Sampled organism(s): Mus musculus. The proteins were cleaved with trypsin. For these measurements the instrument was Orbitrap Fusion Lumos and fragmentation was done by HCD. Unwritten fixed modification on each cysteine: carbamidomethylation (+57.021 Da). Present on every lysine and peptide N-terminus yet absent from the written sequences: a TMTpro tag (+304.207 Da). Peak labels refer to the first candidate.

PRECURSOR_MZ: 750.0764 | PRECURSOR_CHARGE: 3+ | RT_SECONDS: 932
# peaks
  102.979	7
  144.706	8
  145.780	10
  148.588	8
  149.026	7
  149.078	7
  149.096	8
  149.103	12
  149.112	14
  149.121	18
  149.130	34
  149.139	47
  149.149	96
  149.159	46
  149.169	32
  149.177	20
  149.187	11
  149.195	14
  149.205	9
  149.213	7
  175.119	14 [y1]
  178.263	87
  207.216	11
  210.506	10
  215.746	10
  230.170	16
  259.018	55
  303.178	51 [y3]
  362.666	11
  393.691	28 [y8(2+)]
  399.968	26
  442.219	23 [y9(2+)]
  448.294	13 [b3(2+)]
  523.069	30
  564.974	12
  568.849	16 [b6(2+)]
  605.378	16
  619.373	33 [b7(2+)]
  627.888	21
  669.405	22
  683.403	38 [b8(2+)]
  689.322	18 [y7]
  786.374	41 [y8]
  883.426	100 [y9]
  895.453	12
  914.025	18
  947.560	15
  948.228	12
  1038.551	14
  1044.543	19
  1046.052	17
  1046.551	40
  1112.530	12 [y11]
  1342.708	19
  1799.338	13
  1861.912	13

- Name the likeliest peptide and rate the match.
  KASGPSTQPPPSSDGAR
ID confidence: high

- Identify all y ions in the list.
  y1, y3, y7, y8, y9 and y11.

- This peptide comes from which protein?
  Inactive phospholipid phosphatase 7 (Plpp7, Q91WB2), residues 41 to 57.

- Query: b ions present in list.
  b3, b6, b7 and b8.

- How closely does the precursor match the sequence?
  Expected m/z 750.0774; deviation -1.4 ppm.